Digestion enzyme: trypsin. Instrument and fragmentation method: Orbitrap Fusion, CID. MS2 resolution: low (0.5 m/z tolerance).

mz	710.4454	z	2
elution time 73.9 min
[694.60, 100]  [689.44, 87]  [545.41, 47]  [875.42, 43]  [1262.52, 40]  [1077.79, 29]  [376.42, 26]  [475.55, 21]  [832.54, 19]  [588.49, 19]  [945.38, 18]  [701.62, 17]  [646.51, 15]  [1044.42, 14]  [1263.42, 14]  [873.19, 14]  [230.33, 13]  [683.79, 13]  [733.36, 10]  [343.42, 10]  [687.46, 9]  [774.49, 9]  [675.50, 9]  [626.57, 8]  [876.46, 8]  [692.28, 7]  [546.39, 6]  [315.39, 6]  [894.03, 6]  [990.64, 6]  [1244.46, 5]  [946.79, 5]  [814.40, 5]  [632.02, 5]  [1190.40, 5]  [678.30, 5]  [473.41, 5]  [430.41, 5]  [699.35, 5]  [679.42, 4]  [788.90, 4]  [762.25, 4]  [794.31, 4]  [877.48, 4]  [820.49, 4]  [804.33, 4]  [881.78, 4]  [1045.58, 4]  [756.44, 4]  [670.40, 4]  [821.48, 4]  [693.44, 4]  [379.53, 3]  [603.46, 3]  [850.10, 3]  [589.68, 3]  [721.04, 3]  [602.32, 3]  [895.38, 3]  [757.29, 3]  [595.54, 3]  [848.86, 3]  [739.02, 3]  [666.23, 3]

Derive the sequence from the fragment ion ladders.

Precursor m/z 710.4454 at 2+ works out to 1418.876 Da neutral mass.

y ions read from the C-terminal end; the starting point is water plus a proton (19.018):
y1 376.42: +357.40 = K(+229.16)
y2 475.55: +99.13 = V
y3 588.49: +112.94 = L/I
y4 687.46: +98.97 = V
y5 774.49: +87.03 = S
y6 875.42: +100.93 = T
y7 990.64: +115.22 = D
y8 1077.79: +87.15 = S
From the last y ion to the intact peptide (MH+): 342.09 = L/I with the terminal +229.16

Start at 1.007 (a proton) and follow the b series from the N-terminus:
b1 343.42: +342.41 = L/I with the terminal +229.16
b2 430.41: +86.99 = S
b3 545.41: +115.00 = D
b4 646.51: +101.10 = T
b5 733.36: +86.85 = S
b6 832.54: +99.18 = V
b7 945.38: +112.84 = L/I
From the last b ion up to MH+ less water: 456.49 = a gap (could be K(+229.16) + V, in either order)

The peptide that matches is [TMT6plex]-ISDTSVIVK[TMT6plex], with a calculated mass of 1418.875 Da. Caveat: nothing in these steps tells L from I.

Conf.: 0.99
What each peak is:
- y1, 376.42
- y2, 475.55
- y3, 588.49
- y4, 687.46
- y5, 774.49
- y6, 875.42
- y7, 990.64
- y8, 1077.79
- b1, 343.42
- b2, 430.41
- b3, 545.41
- b4, 646.51
- b5, 733.36
- b6, 832.54
- b7, 945.38
- y5-H2O, 756.44
- b6-H2O, 814.40
- a1, 315.39
- parent-H2O²⁺, 701.62
- b3 13C, 546.39
- y3 13C, 589.68
- y6 13C, 876.46